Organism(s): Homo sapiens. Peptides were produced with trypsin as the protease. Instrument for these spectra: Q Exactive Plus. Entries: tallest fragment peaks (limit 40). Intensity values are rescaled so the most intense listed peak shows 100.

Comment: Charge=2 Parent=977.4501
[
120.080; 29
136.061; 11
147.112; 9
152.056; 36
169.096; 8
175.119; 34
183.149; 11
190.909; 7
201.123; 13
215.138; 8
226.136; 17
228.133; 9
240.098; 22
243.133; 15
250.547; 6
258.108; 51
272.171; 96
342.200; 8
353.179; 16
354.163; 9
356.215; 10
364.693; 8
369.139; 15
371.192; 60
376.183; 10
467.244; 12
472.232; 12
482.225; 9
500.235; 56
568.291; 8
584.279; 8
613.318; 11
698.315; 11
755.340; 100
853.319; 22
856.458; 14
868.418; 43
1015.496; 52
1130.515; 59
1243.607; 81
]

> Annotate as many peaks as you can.
mz,ion
755.340,y7-H3PO4
272.171,y2
1243.607,y11-H3PO4
371.192,b3
1130.515,y10-H3PO4
500.235,b4
1015.496,y9-H3PO4
258.108,int EQ
868.418,y8-H3PO4
175.119,y1
120.080,immonium F
240.098,int EQ-H2O
853.319,y7
353.179,b3-H2O
243.133,b2
698.315,y6-H3PO4
613.318,b5
356.215,int EIL
376.183,int LDF
482.225,b4-H2O
354.163,b3-NH3
584.279,y5-H3PO4
215.138,a2
342.200,int ILD

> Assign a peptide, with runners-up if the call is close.
1. LEQEILDFIGNNES[Phospho]PR (99%)

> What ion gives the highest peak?
The identity of the m/z 755.340 peak is y7-H3PO4: the last 7 residues (GNNESPR), charge 1+ after loss of phosphoric acid.

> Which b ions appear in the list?
b2, b3, b4 and b5.

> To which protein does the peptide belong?
R3H domain-containing protein 1 (R3HDM1, Q15032), residues 174 to 189.

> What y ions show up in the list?
y1, y2 and y7.